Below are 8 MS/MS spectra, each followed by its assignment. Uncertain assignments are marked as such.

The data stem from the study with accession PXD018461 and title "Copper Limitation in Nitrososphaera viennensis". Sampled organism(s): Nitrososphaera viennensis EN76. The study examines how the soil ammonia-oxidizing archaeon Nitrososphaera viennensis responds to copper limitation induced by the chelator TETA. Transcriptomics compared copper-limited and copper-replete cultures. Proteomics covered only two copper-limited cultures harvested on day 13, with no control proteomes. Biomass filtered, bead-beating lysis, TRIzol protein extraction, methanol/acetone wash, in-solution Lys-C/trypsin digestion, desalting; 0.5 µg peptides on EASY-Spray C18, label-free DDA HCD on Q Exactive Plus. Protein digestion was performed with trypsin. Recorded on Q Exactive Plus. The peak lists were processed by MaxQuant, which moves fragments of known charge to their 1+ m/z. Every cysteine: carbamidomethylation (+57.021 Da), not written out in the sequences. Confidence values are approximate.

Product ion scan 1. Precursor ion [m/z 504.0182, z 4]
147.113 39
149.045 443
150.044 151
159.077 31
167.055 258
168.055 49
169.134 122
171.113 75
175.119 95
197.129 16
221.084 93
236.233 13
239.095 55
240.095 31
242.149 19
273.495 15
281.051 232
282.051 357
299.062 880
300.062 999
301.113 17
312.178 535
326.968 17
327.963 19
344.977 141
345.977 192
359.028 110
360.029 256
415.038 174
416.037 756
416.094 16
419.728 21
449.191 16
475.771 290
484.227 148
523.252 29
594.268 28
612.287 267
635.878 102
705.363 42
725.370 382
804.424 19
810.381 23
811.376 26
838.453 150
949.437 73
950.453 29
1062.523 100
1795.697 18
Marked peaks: 175.12 -> y1 +R | 312.18 -> y2 +H | 484.23 -> y4 +GD | 612.29 -> y5 +Q | 725.37 -> y6 +L | 838.45 -> y7 +I | 419.73 -> y7 2+ | 171.11 -> b2 +IG | 1062.52 -> b11 | 523.25 -> b11-NH3 2+ | 301.11 -> int(DGQ)
Rank 1: IGTGGTFKDGQIILQGDHR
Confidence: 90%

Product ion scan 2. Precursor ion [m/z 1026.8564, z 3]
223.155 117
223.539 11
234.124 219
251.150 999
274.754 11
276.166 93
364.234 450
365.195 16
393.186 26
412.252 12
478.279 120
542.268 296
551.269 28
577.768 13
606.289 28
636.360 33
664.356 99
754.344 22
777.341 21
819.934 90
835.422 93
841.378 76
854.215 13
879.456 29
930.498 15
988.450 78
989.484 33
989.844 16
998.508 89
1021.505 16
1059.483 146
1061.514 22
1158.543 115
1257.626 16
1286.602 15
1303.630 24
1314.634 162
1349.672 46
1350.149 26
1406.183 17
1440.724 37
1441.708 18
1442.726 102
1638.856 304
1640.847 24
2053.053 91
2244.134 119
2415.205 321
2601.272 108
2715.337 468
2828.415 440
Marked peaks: 276.17 -> y2 +TR | 542.27 -> y4 +HE | 754.34 -> y6 +PD | 841.38 -> y7 +S | 988.45 -> y8 +F | 1059.48 -> y9 +A | 1158.54 -> y10 +V | 1257.63 -> y11 +V | 1314.63 -> y12 +G | 1442.73 -> y13 +K | 1638.86 -> y15 +PV | 819.93 -> y15 2+ | 2244.13 -> y20 | 2415.21 -> y22 +GN | 2601.27 -> y23 +W | 2715.34 -> y24 +N | 2828.42 -> y25 +I | 251.15 -> b2 +IH | 364.23 -> b3 +I | 478.28 -> b4 +N | 664.36 -> b5 +W | 835.42 -> b7 +GN | 1061.51 -> b9 +PE | 1303.63 -> b11 +IE | 879.46 -> y16-H2O 2+ | 1406.18 -> y25-NH3 2+ | 1286.60 -> b11-NH3 | 223.16 -> a2 | 636.36 -> a5 | 365.20 -> int(HIN) | 551.27 -> int(HINW) | 606.29 -> int(PEIEH)
Rank 1: IHINWGNPEIEHPVKGVVAFSPDHETR
Confidence: 99%

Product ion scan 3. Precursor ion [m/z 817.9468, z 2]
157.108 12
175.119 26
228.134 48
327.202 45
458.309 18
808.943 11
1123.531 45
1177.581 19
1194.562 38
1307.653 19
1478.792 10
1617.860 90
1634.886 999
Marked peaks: 175.12 -> y1 +R | 458.31 -> y4 +LIG | 1478.79 -> y13 | 1177.58 -> b10 | 157.11 -> y1-H2O | 808.94 -> precursor-H2O 2+ | 1634.89 -> precursor
Rank 1: RISLNYEATELIGR
Confidence: 60%

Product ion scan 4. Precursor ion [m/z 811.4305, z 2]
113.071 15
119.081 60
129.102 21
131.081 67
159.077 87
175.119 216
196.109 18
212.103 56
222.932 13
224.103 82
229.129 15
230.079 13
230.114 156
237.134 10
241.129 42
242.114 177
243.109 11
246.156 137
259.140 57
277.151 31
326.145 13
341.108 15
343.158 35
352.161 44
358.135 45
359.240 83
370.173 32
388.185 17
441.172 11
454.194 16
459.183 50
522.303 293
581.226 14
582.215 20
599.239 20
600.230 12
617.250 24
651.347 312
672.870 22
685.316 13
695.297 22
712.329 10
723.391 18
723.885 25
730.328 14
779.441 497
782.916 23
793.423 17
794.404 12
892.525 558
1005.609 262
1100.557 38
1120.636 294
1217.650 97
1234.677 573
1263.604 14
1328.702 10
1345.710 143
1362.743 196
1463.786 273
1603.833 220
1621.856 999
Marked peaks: 175.12 -> y1 +R | 246.16 -> y2 +A | 359.24 -> y3 +I | 522.30 -> y4 +Y | 651.35 -> y5 +E | 779.44 -> y6 +K | 892.53 -> y7 +L | 1005.61 -> y8 +I | 1120.64 -> y9 +D | 1234.68 -> y10 +N | 1362.74 -> y11 +Q | 1463.79 -> y12 +T | 782.92 -> y13 2+ +T | 159.08 -> b2 +GT | 388.19 -> b4 +TQ | 617.25 -> b6 +ND | 1100.56 -> b10 | 229.13 -> y2-NH3 | 1217.65 -> y10-NH3 | 1345.71 -> y11-NH3 | 672.87 -> y11-H2O 2+ | 723.39 -> y12-H2O 2+ | 723.89 -> y12-NH3 2+ | 242.11 -> b3-H2O | 370.17 -> b4-H2O | 599.24 -> b6-H2O | 600.23 -> b6-NH3 | 712.33 -> b7-H2O | 131.08 -> a2 | 1621.86 -> precursor | 212.10 -> int(TQ-H2O) | 230.08 -> int(ND) | 230.11 -> int(TQ) | 243.11 -> int(QN) | 358.14 -> int(QND) | 459.18 -> int(TQND)
Rank 1: GTTQNDILKEYIAR
Confidence: 99%

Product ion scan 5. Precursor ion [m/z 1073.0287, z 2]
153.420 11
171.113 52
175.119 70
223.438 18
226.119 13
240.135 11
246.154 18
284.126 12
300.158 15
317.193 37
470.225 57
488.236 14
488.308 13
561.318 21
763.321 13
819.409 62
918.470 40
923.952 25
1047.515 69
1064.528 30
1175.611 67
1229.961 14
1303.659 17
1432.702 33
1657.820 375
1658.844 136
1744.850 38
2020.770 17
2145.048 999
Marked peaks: 175.12 -> y1 +R | 246.15 -> y2 +A | 317.19 -> y3 +A | 561.32 -> y5 +MI | 819.41 -> y7 +EE | 918.47 -> y8 +V | 1047.52 -> y9 +E | 1175.61 -> y10 +K | 1303.66 -> y11 +Q | 1432.70 -> y12 +E | 1657.82 -> y14 +PQ | 1744.85 -> y15 +S | 171.11 -> b2 +VA | 300.16 -> b3 +E | 488.24 -> b5 +TS | 470.23 -> b5-H2O | 1064.53 -> precursor-NH3 2+ | 2145.05 -> precursor | 226.12 -> int(PQ)
Rank 1: VAETSPQEQKEVEEMIAAR
Confidence: 99%

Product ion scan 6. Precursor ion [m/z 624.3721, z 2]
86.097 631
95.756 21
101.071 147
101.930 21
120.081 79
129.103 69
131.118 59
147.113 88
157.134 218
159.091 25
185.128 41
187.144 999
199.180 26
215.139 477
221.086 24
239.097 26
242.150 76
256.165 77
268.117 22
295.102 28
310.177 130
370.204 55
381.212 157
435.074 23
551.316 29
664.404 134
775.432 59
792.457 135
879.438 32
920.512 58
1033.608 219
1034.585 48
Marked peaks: 147.11 -> y1 +K | 310.18 -> y2 +Y | 381.21 -> y3 +A | 551.32 -> y5 +AV | 664.40 -> y6 +L | 792.46 -> y7 +Q | 920.51 -> y8 +Q | 1033.61 -> y9 +L | 215.14 -> b2 +TI | 129.10 -> y1-H2O | 775.43 -> y7-NH3 | 187.14 -> a2 | 157.13 -> int(LA-CO) | 185.13 -> int(LA) | 242.15 -> int(LQ) | 86.10 -> imm(L/I) | 101.07 -> imm(Q)
Rank 1: TILQQLAVAYK
Confidence: 99%

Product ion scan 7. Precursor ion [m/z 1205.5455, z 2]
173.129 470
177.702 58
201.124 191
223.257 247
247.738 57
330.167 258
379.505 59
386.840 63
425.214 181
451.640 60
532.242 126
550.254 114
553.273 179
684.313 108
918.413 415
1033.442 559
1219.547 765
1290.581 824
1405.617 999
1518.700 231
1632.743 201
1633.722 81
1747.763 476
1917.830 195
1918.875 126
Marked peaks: 425.21 -> y3 +YSR | 553.27 -> y4 +Q | 684.31 -> y5 +M | 918.41 -> y7 +YA | 1033.44 -> y8 +D | 1219.55 -> y10 +SV | 1290.58 -> y11 +A | 1405.62 -> y12 +D | 1518.70 -> y13 +I | 1632.74 -> y14 +N | 1747.76 -> y15 +D | 201.12 -> b2 +SI | 330.17 -> b3 +E | 550.25 -> b5 +YG | 532.24 -> b5-H2O | 173.13 -> a2
Rank 1: SIEYGLDNIDASVDYAMQYSR
Confidence: 99%

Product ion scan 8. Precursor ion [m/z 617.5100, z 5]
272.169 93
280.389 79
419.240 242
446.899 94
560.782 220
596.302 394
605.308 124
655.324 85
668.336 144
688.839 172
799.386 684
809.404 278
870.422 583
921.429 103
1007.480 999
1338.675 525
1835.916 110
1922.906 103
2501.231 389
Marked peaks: 272.17 -> y2 +PR | 419.24 -> y3 +F | 605.31 -> y5 +GE | 799.39 -> y7 +GH | 870.42 -> y8 +A | 1007.48 -> y9 +H | 560.78 -> y10 2+ +I | 596.30 -> y11 2+ +A | 1338.68 -> y12 +F | 446.90 -> y12 3+ | 809.40 -> b16 2+ | 655.32 -> b19 3+ +QFA
Rank 1: AGPSTGLPTRHEQGDLQFAIHAGHGEFPR
Confidence: 90%